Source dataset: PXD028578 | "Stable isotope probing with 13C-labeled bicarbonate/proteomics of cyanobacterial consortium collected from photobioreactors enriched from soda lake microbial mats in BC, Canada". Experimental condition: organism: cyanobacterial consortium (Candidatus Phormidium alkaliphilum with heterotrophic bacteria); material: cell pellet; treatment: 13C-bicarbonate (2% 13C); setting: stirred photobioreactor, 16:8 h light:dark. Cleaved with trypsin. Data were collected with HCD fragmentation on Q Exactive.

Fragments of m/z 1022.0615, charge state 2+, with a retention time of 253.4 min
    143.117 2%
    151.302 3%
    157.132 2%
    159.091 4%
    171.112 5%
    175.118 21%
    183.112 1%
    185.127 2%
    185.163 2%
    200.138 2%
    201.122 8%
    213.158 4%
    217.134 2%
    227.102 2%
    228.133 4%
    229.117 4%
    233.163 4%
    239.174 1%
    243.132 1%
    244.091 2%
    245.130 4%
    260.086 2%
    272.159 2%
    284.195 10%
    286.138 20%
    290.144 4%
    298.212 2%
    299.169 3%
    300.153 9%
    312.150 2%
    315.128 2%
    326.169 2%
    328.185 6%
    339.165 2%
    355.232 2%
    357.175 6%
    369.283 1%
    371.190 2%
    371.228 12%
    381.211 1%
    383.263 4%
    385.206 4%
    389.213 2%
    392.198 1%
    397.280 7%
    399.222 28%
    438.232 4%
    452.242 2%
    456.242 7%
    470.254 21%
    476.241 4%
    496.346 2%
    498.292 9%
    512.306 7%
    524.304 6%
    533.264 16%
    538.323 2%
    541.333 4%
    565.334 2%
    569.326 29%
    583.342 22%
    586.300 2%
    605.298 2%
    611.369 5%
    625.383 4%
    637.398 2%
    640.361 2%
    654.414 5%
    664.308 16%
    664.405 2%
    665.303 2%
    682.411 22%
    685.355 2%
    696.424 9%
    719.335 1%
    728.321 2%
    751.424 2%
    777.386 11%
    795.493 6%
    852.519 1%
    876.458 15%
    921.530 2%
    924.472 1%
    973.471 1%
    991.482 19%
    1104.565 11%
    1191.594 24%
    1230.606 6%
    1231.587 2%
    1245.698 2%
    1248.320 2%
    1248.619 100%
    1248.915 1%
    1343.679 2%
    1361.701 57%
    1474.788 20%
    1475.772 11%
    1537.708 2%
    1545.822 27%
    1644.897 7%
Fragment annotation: {"y1": 175.118, "y2": 290.144, "y3": 389.213, "y4": 476.241, "y5": 533.264, "y6": 664.308, "y7": 777.386, "y8": 876.458, "y9": 991.482, "y10": 1104.565, "y11": 1191.594, "y12": 1248.619, "y13": 1361.701, "y14": 1474.788, "y15": 1545.822, "y16": 1644.897, "b2": 171.112, "b3": 286.138, "b4": 399.222, "b5": 498.292, "b6": 569.326, "b7": 682.411, "b8": 795.493, "b9": 852.519, "y9-H2O": 973.471, "y12-H2O": 1230.606, "y12-NH3": 1231.587, "y13-H2O": 1343.679, "b4-H2O": 381.211, "b7-H2O": 664.405, "b10-H2O": 921.530, "a2": 143.117, "a4": 371.228, "a6": 541.333, "a7": 654.414, "AI-CO internal": 157.132, "SI-H2O internal": 183.112, "AI internal": 185.127, "IV-CO internal": 185.163, "SI internal": 201.122, "IV internal": 213.158, "IM-CO internal": 217.134, "DI internal": 229.117, "IM internal": 245.130, "IVA internal": 284.195, "AIL internal": 298.212, "ADI internal": 300.153, "DIV internal": 328.185, "AILG internal": 355.232, "IVAI internal": 397.280}
Sequences that fit:
* VADIVAILGSIDVIMGSVDR, confident
PTMs: none
Formula: C89H155N23O29S
Theoretical neutral mass: 2042.1082 Da
Mass error: +0.1 ppm
Intensity explained: 76%
Bond coverage: 18 of 19
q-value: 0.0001
Precursor neutral mass: 2042.108 Da